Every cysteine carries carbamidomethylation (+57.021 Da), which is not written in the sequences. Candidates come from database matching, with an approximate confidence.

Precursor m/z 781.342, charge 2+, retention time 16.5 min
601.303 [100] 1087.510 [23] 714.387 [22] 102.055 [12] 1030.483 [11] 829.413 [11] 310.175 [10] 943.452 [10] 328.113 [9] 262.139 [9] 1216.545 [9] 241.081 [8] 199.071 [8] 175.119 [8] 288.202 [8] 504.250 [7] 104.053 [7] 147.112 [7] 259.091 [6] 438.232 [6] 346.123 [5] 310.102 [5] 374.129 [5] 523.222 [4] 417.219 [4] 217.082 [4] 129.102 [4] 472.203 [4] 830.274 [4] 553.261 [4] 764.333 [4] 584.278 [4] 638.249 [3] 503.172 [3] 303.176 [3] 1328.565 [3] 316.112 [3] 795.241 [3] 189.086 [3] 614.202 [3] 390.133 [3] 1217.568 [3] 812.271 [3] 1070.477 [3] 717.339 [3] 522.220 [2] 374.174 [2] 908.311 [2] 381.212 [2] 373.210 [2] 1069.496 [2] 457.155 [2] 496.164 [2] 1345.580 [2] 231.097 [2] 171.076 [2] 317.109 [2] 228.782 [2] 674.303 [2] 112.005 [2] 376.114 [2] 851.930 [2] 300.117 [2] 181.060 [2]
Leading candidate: ESEEGSNDLPSNQR
Probability: 99%
Close rivals: none
PTMs: none
Formula: C60H96N20O29
Theoretical neutral mass: 1560.6652 Da
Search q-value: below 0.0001
Assigned peaks:
y1 175.119
y2 303.176
y3 417.219
y4 504.250
y5 601.303
y6 714.387
y7 829.413
y8 943.452
y9 1030.483
y10 1087.510
y11 1216.545
y12 1345.580
b2 217.082
b3 346.123
y5-NH3 584.278
y10-H2O 1069.496
y10-NH3 1070.477
y12-NH3 1328.565
b2-H2O 199.071
b3-H2O 328.113
b4-H2O 457.155
b8-H2O 830.274
a1 102.055
a2 189.086
int EE-CO 231.097
int EE-H2O 241.081
int EE 259.091
int EEG 316.112
int SND 317.109
int GSND 374.129

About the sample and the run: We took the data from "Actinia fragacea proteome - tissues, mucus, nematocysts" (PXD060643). The specimen is from Actinia fragacea. Experimental condition: material: nematocysts; extract: SDT buffer protein extract, trypsin digest. Digested with trypsin. Acquired on Q Exactive HF.